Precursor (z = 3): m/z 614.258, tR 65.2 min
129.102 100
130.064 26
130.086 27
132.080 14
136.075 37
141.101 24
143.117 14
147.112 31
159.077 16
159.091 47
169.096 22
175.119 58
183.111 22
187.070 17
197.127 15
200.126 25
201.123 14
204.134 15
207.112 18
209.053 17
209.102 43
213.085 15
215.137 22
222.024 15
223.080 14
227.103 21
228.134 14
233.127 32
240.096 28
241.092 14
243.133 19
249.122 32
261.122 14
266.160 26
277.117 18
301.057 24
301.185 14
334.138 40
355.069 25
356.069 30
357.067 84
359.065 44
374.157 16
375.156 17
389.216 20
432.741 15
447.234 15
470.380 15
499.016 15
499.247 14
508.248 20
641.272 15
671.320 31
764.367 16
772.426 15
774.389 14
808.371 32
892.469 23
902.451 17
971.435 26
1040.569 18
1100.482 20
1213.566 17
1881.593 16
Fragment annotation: 175.12 -> y(1), 508.25 -> y(4), 671.32 -> y(5), 808.37 -> y(6), 971.44 -> y(7), 1100.48 -> y(8), 1213.57 -> y(9), 207.11 -> a(2), 136.08 -> immonium Y
Best candidate: FSDMM[Oxidation]IEYHYGFER - 0.50 / FSDM[Oxidation]MIEYHYGFER - 0.45
These differ only in where the modification sits.
Protein: Putative SAM-dependent methyltransferase (NITMOv2_3497, A0A0K2GGA7)
Position in protein: 257-270
Organism: Nitrospira moscoviensis
Measured neutral mass: 1839.752 Da

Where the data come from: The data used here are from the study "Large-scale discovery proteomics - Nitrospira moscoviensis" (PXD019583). Derived from Nitrospira moscoviensis. Experimental condition: run type: fraction series; strain: M-1; genome: NZ_CP011801.1; material: cells; medium: NOB mineral salts medium with nitrite; setting: membrane bioreactor, steady state; extract: soluble protein fraction, high pH reversed-phase fractionated; fraction: high pH fraction 6. Cleaved with trypsin. Spectra were acquired on Q Exactive.